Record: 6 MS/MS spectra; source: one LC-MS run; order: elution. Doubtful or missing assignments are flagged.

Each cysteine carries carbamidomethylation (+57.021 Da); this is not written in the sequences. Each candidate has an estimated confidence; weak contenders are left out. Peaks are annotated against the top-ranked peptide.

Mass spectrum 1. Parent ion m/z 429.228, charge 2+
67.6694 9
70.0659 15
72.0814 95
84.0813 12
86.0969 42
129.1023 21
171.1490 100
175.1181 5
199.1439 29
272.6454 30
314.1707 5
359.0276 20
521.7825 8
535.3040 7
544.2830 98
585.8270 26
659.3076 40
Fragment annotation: 70.0659 = immonium P; 72.0814 = immonium V; 171.1490 = a2; 175.1181 = y1; 199.1439 = b2; 272.6454 = y5^2+; 314.1707 = b3; 544.2830 = y5; 659.3076 = y6
Proposed peptide: VVDPQSGR
Confidence: probable
Other contenders: -
Calculated monoisotopic mass: 856.4403 Da; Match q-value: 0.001; Organism: Pseudomonas putida; Measured neutral mass: 856.441 Da; Residues the ladder does not order: P4-G7

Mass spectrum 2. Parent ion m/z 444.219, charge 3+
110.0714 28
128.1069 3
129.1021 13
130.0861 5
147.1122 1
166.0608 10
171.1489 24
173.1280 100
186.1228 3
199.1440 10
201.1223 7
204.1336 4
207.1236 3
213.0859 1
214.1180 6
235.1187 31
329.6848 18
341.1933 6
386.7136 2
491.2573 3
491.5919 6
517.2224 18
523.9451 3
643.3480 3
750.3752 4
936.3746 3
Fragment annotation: 110.0714 = immonium H; 129.1021 = y1-18; 130.0861 = y1-17; 147.1122 = y1; 171.1489 = a2; 199.1440 = b2; 517.2224 = y8^2+; 936.3746 = y7
Proposed peptide: VVVPDMDHYQK
Confidence: probable
Other contenders: -
Calculated monoisotopic mass: 1329.6387 Da; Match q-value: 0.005; Organism: Pseudomonas putida; Measured neutral mass: 1329.635 Da; Residues the ladder does not order: D5-Q10

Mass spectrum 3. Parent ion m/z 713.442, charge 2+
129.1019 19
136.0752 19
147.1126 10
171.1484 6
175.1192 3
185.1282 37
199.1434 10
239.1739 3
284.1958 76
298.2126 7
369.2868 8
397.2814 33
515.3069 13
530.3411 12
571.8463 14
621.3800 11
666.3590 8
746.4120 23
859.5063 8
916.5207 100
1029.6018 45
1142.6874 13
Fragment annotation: 175.1192 = y1; 185.1282 = b2; 284.1958 = b3; 369.2868 = a4; 397.2814 = b4; 515.3069 = y9^2+; 530.3411 = y4; 571.8463 = y10^2+; 621.3800 = y11^2+; 746.4120 = y6; 859.5063 = y7; 916.5207 = y8; 1029.6018 = y9; 1142.6874 = y10
Proposed peptide: LAVLLGITDKNLR
Confidence: secure
Other contenders: -
Calculated monoisotopic mass: 1424.8715 Da; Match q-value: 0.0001; Organism: Pseudomonas putida; Measured neutral mass: 1424.869 Da; Residues the ladder does not order: L1-A2, T8-D9, K10-L12

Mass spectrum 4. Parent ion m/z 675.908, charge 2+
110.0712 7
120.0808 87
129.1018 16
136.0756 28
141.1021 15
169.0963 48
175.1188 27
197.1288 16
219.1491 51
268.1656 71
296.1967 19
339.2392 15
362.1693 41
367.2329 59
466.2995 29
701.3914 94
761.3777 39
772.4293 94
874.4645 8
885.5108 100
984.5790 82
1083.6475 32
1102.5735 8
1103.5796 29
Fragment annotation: 141.1021 = a2; 169.0963 = b2; 175.1188 = y1; 197.1288 = int PV; 268.1656 = b3; 296.1967 = int PVV; 339.2392 = a4; 367.2329 = b4; 466.2995 = b5; 701.3914 = y7; 772.4293 = y8; 885.5108 = y9; 984.5790 = y10; 1083.6475 = y11
Proposed peptide: APVVVLAGAADVLR
Confidence: secure
Other contenders: -
Calculated monoisotopic mass: 1349.8031 Da; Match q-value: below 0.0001; Organism: Pseudomonas putida; Measured neutral mass: 1349.801 Da; Residues the ladder does not order: A1-P2, G8-L13
Probable second peptide in the scan: FVDLIEIDAASR, 2+, precursor 674.86. Ions: 362.1693 = b3; 761.3777 = y7; 874.4645 = y8; 1102.5735 = y10

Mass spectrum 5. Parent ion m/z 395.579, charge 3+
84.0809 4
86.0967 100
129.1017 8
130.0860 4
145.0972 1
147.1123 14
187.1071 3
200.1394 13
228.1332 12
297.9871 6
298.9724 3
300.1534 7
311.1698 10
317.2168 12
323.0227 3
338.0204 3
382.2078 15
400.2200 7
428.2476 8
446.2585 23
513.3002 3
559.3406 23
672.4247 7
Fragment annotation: 84.0809 = immonium K-17; 86.0967 = immonium L/I; 129.1017 = y1-18; 130.0860 = y1-17; 147.1123 = y1; 200.1394 = a2; 228.1332 = b2; 300.1534 = int IEG; 311.1698 = b3-18; 317.2168 = y3; 382.2078 = b4-18; 400.2200 = b4; 428.2476 = y4-18; 446.2585 = y4; 513.3002 = b5; 559.3406 = y5; 672.4247 = y6
Proposed peptide: NITAILIEGLK
Confidence: favoured
Other contenders: NITAILLEGLK, outside chance
These differ only by I and L, which have the same mass.
Measured neutral mass: 1183.715 Da

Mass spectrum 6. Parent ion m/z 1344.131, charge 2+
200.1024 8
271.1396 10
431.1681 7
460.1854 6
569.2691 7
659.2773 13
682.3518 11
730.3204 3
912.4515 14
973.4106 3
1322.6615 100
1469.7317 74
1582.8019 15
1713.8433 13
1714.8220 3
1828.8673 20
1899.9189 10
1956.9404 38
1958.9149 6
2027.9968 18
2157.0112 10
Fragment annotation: 200.1024 = b2; 271.1396 = b3; 431.1681 = b4; 460.1854 = int ACVE; 569.2691 = y4; 659.2773 = b6; 682.3518 = y5; 730.3204 = b7; 912.4515 = y7; 973.4106 = b10; 1322.6615 = y11; 1469.7317 = y12; 1582.8019 = y13; 1713.8433 = y14; 1828.8673 = y15; 1899.9189 = y16; 1956.9404 = y17; 2027.9968 = y18; 2157.0112 = y19
Proposed peptide: AQACVEAGADMIFPEAITELQMYK selected as M+1
Confidence: probable
Other contenders: -
Calculated monoisotopic mass: 2685.2488 Da; Measured neutral mass: 2686.247 Da (M+1 peak); Residues the ladder does not order: A1-Q2, P14-I17, T18-E19, Q21-K24

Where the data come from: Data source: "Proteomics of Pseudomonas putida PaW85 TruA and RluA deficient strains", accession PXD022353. Organism of origin: Pseudomonas putida KT2440. Recorded for this sample: strain: PaW85 (KT2440 isogenic); material: whole cells; genotype: wild type; medium: M9 glucose + casamino acids; time: mid-log phase. Proteins were subjected to digestion with trypsin. Tandem mass spectra were obtained on LTQ Orbitrap XL.